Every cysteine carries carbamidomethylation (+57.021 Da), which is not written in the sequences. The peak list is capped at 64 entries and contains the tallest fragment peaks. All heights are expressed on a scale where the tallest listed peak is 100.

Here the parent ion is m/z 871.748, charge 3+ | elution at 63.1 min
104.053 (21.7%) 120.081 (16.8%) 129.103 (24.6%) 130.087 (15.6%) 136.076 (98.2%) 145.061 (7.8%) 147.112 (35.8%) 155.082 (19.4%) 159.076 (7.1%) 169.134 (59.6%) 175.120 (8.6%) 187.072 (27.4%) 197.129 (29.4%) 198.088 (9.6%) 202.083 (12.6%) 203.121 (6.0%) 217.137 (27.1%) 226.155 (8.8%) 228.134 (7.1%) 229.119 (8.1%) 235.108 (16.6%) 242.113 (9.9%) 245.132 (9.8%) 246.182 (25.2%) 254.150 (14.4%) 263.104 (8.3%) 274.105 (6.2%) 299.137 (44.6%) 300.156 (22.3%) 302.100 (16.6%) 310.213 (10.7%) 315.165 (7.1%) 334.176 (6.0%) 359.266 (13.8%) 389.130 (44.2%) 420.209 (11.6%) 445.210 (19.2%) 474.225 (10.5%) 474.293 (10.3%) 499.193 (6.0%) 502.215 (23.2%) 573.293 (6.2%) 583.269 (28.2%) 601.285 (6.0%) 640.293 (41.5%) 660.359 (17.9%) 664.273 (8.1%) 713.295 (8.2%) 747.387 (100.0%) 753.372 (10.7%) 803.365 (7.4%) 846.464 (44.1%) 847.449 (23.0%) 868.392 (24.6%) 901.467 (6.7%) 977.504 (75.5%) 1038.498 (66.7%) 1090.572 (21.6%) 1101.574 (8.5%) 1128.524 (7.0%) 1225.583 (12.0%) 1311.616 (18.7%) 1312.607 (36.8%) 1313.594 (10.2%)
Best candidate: EGIYAETGMGCTGPVIMVSGEDIVK [0.90]
Modified residues: only the fixed ones
Monoisotopic mass: 2612.2172 Da
Share of listed intensity explained: 62%
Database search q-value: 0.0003
From protein: Glycine reductase complex protein GrdD (grdD, S5ZS10)
Location: 349-373
Measured neutral mass: 2612.222 Da
Order not shown by the fragments: E1-G2, Y4-V15, G20-E21
Explained peaks:
- M immonium, 104.05
- y1-H2O, 129.10
- y1-NH3, 130.09
- Y immonium, 136.08
- y1, 147.11
- internal GP, 155.08
- a2, 159.08
- internal PV-CO, 169.13
- b2, 187.07
- internal PV, 197.13
- internal IM-CO, 217.14
- internal DI, 229.12
- internal YA, 235.11
- internal IM, 245.13
- y2, 246.18
- internal GPV, 254.15
- internal SGE, 274.11
- b3, 300.16
- internal GED, 302.10
- internal PVI, 310.21
- internal GIY, 334.18
- y3, 359.27
- internal SGED, 389.13
- b4-H2O, 445.21
- y4, 474.29
- y6, 660.36
- y7, 747.39
- b8-H2O, 803.37
- y8, 846.46
- y9, 977.50
- y10, 1090.57
Probable second peptide in the scan: GSATLSWGIDLGYGTDK, charge 2, m/z 870.93; its peaks: b2 145.06, y4 420.21, y5 583.27, y6 640.29, y12 1311.62

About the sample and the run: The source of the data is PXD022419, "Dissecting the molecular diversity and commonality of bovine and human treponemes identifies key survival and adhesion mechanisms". Sample details: organism: Treponema pedis; material: cell pellet. Proteins were subjected to digestion with trypsin. The instrument in this experiment was Q Exactive.